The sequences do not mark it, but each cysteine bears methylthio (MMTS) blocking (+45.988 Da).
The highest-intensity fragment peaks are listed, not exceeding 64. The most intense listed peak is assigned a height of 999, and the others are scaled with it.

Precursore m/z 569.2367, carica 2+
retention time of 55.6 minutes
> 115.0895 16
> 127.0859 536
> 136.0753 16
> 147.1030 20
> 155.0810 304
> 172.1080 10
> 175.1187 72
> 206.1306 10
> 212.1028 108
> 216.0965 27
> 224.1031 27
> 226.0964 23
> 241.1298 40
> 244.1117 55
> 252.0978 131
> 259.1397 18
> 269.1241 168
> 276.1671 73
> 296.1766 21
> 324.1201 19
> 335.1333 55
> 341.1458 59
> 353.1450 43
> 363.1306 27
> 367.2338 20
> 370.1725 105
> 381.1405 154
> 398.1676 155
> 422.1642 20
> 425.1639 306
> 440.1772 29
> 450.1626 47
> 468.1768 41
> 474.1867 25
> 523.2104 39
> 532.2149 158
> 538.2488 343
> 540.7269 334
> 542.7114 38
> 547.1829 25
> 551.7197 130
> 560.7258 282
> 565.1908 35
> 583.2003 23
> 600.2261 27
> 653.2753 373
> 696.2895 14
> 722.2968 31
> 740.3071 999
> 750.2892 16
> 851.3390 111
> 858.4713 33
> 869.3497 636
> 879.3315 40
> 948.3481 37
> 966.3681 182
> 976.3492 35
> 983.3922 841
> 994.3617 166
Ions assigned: y1 +R at 175.1187, y2 +T at 276.1671, y3 +C at 425.1639, y4 +I at 538.2488, y5 +D at 653.2753, y6 +S at 740.3071, y7 +E at 869.3497, y8 +N at 983.3922, y9^2 +P at 540.7269, b2 +GP at 155.0810, b3 +N at 269.1241, b4 +E at 398.1676, b6 +SD at 600.2261, y2-NH3 at 259.1397, y6-H2O at 722.2968, y7-H2O at 851.3390, y8-NH3 at 966.3681, y9-NH3^2 at 532.2149, b3-NH3 at 252.0978, b4-NH3 at 381.1405, b5-NH3 at 468.1768, b6-NH3 at 583.2003, b7-NH3 at 696.2895, a2 at 127.0859, a3 at 241.1298, a4 at 370.1725, parent-NH3^2 at 560.7258, internal PN at 212.1028, internal PNE at 341.1458
Proposed peptide: GPNESDICTR, probability 0.99
PTMs: only the fixed ones; Precursor error: -0.2 ppm; Matched intensity: 86%; Bond coverage: 9 of 9; Species: Heligmosomoides polygyrus; Observed mass: 1136.459 Da; Order not fixed by the main ion series: none

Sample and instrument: Organism of origin: Heligmosomoides polygyrus bakeri. Conditions of this sample: material: excretory-secretory products; time: L4 stage (6 days post infection). The peptides come from proteins digested with trypsin. The spectra were recorded on LTQ Orbitrap Elite.